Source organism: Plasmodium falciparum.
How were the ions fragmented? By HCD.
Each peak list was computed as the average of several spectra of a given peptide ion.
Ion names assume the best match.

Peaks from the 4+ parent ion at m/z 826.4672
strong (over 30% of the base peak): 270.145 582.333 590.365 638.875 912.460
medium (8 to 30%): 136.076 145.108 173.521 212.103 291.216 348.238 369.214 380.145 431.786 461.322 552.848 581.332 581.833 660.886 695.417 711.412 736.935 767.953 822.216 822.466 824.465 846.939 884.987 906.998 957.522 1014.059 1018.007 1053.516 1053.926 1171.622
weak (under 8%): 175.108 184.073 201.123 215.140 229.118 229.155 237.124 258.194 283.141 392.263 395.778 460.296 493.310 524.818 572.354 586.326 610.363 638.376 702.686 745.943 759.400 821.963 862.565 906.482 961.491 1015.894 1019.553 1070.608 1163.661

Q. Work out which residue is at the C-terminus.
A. Residue: lysine (K).

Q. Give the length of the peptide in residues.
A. It contains 23 residues.

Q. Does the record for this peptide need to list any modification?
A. Yes. To be listed: an iTRAQ 4-plex tag on the N-terminus, an iTRAQ 4-plex tag on K4, an iTRAQ 4-plex tag on K19 and an iTRAQ 4-plex tag on K23.

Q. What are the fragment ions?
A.
imm Y: 136.08
tag ion: 145.11
internal DI-CO: 201.12
internal LT: 215.14
internal DI: 229.12
b1: 258.19
y1: 291.22
y2: 348.24
internal TYD: 380.15
b4++: 395.78
y5++: 431.79
b5++: 460.30
y3: 461.32
b6++: 524.82
y7++: 552.85
y4-H2O: 572.35
b7++: 582.33
y4: 590.37
y8++: 610.36
b8++: 638.88
y9++: 660.89
b9++: 695.42
y10++: 711.41
b10-H2O++: 736.94
b10++: 745.94
y11++: 767.95
precursor-H2O++++: 821.96
precursor-NH3++++: 822.22
precursor-NH3++++ 13C: 822.47
y5: 862.57
b12++: 884.99
y13++: 907.00
y14++: 957.52
y15++: 1014.06
y22+++: 1015.89
y16++: 1070.61
b7: 1163.66

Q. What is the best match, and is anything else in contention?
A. {"[iTRAQ4plex]-LFLK[iTRAQ4plex]EEDILTYDLTTDLEK[iTRAQ4plex]ELGK[iTRAQ4plex]": "99%"}

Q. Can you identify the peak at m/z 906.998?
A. The ion at m/z 906.998 is y13++, corresponding to the last 13 residues (YDLTTDLEKELGK), charge 2+.

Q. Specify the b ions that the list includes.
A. b1, b4, b5, b6, b7, b8, b9, b10 and b12.

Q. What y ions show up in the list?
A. y1, y2, y3, y4, y5, y7, y8, y9, y10, y11, y13, y14, y15, y16 and y22.